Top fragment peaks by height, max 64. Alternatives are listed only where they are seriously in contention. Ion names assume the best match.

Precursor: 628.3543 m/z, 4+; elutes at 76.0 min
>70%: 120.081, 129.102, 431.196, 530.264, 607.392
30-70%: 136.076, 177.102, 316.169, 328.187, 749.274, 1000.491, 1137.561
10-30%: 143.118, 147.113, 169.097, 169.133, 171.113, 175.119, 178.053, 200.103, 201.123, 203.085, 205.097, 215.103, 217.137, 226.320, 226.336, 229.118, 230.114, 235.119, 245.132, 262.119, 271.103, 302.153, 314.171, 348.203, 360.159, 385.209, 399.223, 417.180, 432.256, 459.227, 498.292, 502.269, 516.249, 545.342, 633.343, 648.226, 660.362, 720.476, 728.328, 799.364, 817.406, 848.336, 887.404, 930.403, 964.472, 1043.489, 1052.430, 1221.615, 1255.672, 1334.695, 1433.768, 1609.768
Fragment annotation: 147.113: y1 +K; 607.392: y5; 720.476: y6 +L; 817.406: b8; 964.472: b9 +F; 1221.615: b11 +KE; 1334.695: b12 +L; 1433.768: b13 +V; 129.102: y1-H2O; 169.097: b2-NH3; 120.081: immonium F
Top hit: KGSLSTNEFKELVTQQLPHLLK - good, 90%
Modified residues: none
Elemental formula: C113H188N30O34
Monoisotopic mass: 2509.3904 Da
Error: -0.9 ppm
Share of listed intensity explained: 25%
Bond coverage: 8 of 21
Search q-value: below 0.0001
Order not fixed by the main ion series: K1-E8, K10-E11, T14-Q16, P18-L21

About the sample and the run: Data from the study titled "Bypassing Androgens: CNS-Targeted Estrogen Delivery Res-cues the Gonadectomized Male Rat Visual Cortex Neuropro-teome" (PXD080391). Sample species: Rattus norvegicus. The sample: strain: Brown Norway; material: visual cortex; treatment: orchiectomy. The proteins were cleaved with trypsin. The data come from Orbitrap Exploris 480.